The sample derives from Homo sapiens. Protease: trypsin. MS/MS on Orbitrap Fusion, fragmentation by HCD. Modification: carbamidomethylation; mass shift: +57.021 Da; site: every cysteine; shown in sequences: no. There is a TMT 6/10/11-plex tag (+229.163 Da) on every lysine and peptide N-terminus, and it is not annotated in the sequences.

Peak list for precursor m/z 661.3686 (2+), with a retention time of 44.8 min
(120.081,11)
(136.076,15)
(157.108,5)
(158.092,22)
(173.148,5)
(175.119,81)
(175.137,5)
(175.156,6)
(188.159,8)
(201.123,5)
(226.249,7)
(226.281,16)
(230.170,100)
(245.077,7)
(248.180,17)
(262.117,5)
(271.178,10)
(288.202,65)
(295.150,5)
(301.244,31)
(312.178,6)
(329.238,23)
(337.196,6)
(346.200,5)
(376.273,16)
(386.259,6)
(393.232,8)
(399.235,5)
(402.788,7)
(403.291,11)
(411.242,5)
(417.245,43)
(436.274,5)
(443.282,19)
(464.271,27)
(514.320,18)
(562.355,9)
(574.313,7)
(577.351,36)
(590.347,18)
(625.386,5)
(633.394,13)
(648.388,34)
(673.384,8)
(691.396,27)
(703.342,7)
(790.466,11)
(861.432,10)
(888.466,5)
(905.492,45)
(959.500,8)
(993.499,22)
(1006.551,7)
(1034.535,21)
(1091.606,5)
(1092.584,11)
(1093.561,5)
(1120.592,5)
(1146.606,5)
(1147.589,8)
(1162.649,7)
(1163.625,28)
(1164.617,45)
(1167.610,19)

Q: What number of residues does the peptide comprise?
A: 9 amino acid residues.

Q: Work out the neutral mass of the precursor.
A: 1320.723 Da, i.e. (m/z − 1.00728) × 2.

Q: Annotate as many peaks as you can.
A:
mz,ion
120.081,imm F
157.108,y1-H2O
158.092,y1-NH3
175.119,y1
201.123,internal-TV
230.170,intact tag
245.077,internal-DQ(deam)
262.117,internal-NF
271.178,y2-NH3
288.202,y2
301.244,a1
329.238,b1
399.235,y3-H2O
417.245,y3
443.282,b2
562.355,a3
590.347,b3
673.384,b4-H2O
691.396,b4
790.466,b5
888.466,b6-NH3
905.492,b6
993.499,y8
1034.535,b7

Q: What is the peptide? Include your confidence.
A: VNFTVDQ(deam)IR (prob. 0.99)

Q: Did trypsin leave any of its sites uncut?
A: The peptide contains none.

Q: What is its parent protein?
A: Elongation factor 2 (EEF2, P13639), residues 2 to 10.

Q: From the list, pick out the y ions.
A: y1, y2, y3 and y8.

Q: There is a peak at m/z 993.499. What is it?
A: m/z 993.499 is identified as y8, representing the last 8 residues (NFTVDQIR), charge 1+.